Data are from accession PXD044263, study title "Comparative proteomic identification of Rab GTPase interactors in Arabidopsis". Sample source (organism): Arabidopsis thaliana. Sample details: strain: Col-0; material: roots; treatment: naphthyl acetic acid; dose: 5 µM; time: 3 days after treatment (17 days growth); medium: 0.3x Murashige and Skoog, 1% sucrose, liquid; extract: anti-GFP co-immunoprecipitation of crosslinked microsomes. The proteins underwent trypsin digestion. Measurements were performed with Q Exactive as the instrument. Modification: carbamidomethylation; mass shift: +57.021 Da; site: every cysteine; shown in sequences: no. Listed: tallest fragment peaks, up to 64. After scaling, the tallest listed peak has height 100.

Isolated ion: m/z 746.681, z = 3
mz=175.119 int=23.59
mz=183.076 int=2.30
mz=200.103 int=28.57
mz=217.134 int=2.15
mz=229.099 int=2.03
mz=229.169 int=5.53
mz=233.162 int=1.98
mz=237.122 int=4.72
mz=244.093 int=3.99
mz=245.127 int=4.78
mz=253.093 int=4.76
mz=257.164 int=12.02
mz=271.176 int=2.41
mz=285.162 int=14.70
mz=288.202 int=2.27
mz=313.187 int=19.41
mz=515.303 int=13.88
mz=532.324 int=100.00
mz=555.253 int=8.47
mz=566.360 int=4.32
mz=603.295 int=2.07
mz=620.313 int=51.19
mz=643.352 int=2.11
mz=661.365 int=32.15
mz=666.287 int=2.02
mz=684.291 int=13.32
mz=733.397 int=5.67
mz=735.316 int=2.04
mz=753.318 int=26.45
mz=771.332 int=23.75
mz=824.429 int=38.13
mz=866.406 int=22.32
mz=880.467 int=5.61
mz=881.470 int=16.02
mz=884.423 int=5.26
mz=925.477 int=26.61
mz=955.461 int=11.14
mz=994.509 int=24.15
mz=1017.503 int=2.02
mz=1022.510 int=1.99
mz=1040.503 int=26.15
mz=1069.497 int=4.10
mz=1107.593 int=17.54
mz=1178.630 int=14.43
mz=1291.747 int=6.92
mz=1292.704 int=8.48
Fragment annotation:
175.12	y1
288.20	y2
532.32	y4
661.37	y5
824.43	y6
925.48	y7
1040.50	y8
555.25	b4
684.29	b5
771.33	b6
884.42	b7
955.46	b8
1069.50	b9
271.18	y2-NH3
515.30	y4-NH3
643.35	y5-H2O
285.16	b2-H2O
666.29	b5-H2O
753.32	b6-H2O
866.41	b7-H2O
217.13	internal PF-CO
244.09	internal NE
245.13	internal PF
253.09	internal HD
Sequences that fit: {"(ac)-LFHDESLANEDTYEPFLR": "fairly high"}
PTMs: acetylation on the N-terminus
Formula: C101H144N24O34
Monoisotopic mass: 2237.0277 Da
Explained intensity: 63%
Observed mass: 2237.021 Da
Order not shown by the fragments: L1-D4, P15-F16